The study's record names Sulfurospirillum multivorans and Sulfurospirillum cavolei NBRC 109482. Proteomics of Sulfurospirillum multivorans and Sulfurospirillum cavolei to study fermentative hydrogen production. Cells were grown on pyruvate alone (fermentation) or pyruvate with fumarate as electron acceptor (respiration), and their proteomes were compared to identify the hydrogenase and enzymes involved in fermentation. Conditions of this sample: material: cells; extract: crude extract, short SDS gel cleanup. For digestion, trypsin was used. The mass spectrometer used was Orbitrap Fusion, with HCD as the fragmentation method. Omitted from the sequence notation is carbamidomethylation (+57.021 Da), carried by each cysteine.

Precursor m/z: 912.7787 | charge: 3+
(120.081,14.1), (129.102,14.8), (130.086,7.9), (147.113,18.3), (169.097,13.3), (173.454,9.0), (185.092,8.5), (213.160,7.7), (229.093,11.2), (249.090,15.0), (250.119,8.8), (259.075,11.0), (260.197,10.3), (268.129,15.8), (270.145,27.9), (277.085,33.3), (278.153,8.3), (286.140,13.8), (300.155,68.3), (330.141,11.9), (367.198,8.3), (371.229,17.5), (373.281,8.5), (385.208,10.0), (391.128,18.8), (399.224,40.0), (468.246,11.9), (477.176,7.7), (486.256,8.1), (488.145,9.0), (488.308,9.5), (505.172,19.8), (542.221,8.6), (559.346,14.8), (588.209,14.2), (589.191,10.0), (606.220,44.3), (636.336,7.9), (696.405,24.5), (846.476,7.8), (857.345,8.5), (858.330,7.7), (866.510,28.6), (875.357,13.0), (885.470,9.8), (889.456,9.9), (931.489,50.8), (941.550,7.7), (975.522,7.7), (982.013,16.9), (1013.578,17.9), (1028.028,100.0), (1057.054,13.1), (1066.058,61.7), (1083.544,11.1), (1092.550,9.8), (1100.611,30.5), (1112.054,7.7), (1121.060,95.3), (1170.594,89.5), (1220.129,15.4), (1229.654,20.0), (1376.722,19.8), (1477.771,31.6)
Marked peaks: 147.11: y1, 260.20: y2, 373.28: y3, 488.31: y4, 559.35: y5, 696.41: y6, 866.51: y8, 1013.58: y9, 1100.61: y10, 1229.65: y11, 1376.72: y12, 1477.77: y13, 931.49: y17²⁺, 982.01: y18²⁺, 1066.06: y20²⁺, 277.09: b2, 391.13: b3, 505.17: b4, 606.22: b5, 875.36: b8, 129.10: y1-H2O, 130.09: y1-NH3, 1057.05: y20-H2O²⁺, 259.08: b2-H2O, 488.15: b4-NH3, 542.22: b5-CH4SO, 588.21: b5-H2O, 589.19: b5-NH3, 857.35: b8-H2O, 858.33: b8-NH3, 249.09: a2, 477.18: a4, 169.10: PA internal, 185.09: PS internal, 229.09: NN internal, 268.13: TPS-H2O internal, 270.15: TPA internal, 286.14: TPS internal, 330.14: NNT internal, 367.20: PATP internal, 385.21: PSTV internal, 486.26: PSTVT internal, 120.08: immonium F
Best candidate: M[Oxidation]ENNTPATPSTVTFESFGLHADILK (confidence 0.99)
PTMs: oxidation on M1
Monoisotopic mass: 2735.3112 Da
Precursor mass error: +1.1 ppm
Explained intensity: 58%
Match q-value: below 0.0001
Neutral mass: 2735.314 Da
Residues whose order the peaks leave open: M1-E2, P6-A7, P9-V12, G18-L19
Probable second peptide in the scan: ADLVVGEPSFSKFEEKEGGLELVMK [z=3] - 278.15: y2, 300.16: b3, 399.22: b4, 846.48: y8, 975.52: y9